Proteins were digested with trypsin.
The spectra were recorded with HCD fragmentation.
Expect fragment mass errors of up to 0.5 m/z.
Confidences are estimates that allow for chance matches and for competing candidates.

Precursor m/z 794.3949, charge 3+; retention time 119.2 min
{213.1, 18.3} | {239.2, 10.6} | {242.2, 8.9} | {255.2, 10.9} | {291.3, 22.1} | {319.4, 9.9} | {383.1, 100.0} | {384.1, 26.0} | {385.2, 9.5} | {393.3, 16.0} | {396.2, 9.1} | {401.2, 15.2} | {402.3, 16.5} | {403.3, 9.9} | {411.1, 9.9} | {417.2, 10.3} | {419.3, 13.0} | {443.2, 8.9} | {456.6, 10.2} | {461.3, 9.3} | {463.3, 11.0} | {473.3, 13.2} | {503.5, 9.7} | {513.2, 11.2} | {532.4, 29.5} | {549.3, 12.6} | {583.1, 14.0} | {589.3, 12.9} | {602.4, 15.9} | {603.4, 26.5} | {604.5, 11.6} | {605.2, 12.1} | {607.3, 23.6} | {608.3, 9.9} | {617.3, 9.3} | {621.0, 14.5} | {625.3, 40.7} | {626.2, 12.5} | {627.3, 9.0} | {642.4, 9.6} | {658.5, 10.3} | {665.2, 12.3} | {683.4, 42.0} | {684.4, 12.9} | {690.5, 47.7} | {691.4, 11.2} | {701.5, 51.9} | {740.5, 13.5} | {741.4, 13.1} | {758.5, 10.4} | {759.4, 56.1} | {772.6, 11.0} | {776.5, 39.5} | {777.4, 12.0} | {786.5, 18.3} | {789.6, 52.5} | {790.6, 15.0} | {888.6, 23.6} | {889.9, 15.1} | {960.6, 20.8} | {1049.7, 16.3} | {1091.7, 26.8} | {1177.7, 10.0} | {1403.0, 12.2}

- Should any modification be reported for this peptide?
  Yes, it has carbamidomethylation on C13.

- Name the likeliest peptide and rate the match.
  KQSEEAISSMLEC(cam)VVSALQSGK
Confidence: 0.99

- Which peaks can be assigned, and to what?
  [(239.2, "b2-H2O+"), (291.3, "y3+"), (402.3, "y4-NH3+"), (419.3, "y4+"), (473.3, "b4+"), (532.4, "y5+"), (589.3, "y11++"), (602.4, "b5+"), (603.4, "y6+"), (604.5, "y6+ M+1"), (658.5, "b12-H2O++"), (690.5, "y7+"), (691.4, "y7+ M+1"), (758.5, "a7+"), (786.5, "b7+"), (789.6, "y8+"), (790.6, "y8+ M+1"), (888.6, "y9+"), (960.6, "b9+"), (1091.7, "b10+"), (1177.7, "y11+")]

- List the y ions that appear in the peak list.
  y3, y4, y5, y6, y7, y8, y9 and y11.

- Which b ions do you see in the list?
  b4, b5, b7, b9 and b10.